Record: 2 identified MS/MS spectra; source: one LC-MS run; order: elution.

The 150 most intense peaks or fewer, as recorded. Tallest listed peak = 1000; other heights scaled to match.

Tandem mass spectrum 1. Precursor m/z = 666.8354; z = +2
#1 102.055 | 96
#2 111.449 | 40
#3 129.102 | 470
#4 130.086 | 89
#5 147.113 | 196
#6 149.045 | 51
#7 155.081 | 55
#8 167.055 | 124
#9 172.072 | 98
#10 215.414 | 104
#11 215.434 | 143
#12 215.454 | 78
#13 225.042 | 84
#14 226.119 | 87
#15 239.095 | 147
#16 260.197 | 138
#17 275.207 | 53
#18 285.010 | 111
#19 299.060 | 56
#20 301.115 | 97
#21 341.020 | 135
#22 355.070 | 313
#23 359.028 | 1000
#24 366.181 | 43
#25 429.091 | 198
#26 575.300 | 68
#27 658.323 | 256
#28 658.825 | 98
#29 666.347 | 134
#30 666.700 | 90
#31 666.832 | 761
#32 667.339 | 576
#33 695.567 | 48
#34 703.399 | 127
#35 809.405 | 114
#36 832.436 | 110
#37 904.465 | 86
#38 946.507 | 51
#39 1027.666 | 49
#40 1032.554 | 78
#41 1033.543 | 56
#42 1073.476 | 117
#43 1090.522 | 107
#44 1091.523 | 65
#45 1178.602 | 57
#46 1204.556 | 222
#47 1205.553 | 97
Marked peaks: y1 +K (147.113) | y2 +I (260.197) | y5 +GEE (575.300) | y8 +SLE (904.465) | y10 +GE (1090.522) | y11 +N (1204.556) | b10 (1073.476) | y1-H2O (129.102) | y1-NH3 (130.086) | b2-NH3 (226.119) | precursor-NH3 2+ (658.323) | precursor 2+ (666.832) | int. NGE (301.115) | imm E (102.055) | precursor-NH3 2+ isotope (658.825) | precursor 2+ isotope (667.339) | y10 isotope (1091.523) | y11 isotope (1205.553)
Best hit: KNGESLEGEEIK (prob. 98%)
Mods: none | Molecular formula: C55H93N15O23 | Error: -0.5 ppm | Bonds covered: 6 of 11 | Protein: 26S proteasome regulatory subunit RPN1 (RPN1, P38764)

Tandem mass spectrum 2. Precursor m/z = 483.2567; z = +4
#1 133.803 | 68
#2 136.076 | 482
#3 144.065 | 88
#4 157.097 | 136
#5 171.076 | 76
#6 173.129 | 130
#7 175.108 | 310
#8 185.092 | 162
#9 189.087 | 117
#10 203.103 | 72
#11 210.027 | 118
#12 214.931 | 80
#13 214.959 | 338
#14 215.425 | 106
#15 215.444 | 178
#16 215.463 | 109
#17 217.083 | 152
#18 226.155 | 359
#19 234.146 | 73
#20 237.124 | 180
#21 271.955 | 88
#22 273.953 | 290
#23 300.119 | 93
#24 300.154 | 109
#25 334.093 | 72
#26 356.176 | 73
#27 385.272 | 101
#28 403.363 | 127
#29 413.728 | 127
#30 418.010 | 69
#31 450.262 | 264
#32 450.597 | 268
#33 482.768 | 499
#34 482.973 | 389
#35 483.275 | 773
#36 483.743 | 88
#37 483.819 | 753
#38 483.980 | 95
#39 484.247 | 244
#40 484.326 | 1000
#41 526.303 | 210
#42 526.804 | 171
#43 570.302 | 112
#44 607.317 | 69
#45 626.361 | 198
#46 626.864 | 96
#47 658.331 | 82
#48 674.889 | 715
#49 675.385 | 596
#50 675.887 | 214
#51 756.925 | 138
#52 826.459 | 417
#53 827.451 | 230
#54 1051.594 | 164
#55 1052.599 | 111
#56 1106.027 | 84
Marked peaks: y7 (826.459) | y7 2+ (413.728) | y9 +PK (1051.594) | y9 2+ (526.303) | y11 2+ +SL (626.361) | y12 2+ +P (674.889) | y12 3+ (450.262) | b2 +TT (203.103) | b2-H2O (185.092) | b3-H2O (300.119) | a2 (175.108) | int. TD-CO (189.087) | int. TD (217.083) | int. PK (226.155) | imm Y (136.076) | y12 3+ isotope (450.597) | y9 2+ isotope (526.804) | y11 2+ isotope (626.864) | y12 2+ isotope (675.385) | y12 2+ 2nd isotope (675.887) | y9 isotope (1052.599)
Best hit: TTDTYPSLPKPSNRPQK (prob. 90%)
Mods: none | Molecular formula: C84H136N24O28 | Error: +1.1 ppm | Bonds covered: 5 of 16 | Protein: ATP-dependent 6-phosphofructokinase (PFK2, A6ZMR7)

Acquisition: The sample was taken from Saccharomyces cerevisiae. Study of how the Cdc5 kinase phosphorylates the nuclease Exo1 during meiotic recombination in budding yeast. TAP-tagged Exo1 was pulled down from synchronous ndt80-deleted meiotic cells after induction of CDC5, and the gel band was analysed to map phosphorylated residues. Enzymatic digestion was performed using trypsin. Run on Q Exactive HF-X, fragmented with HCD.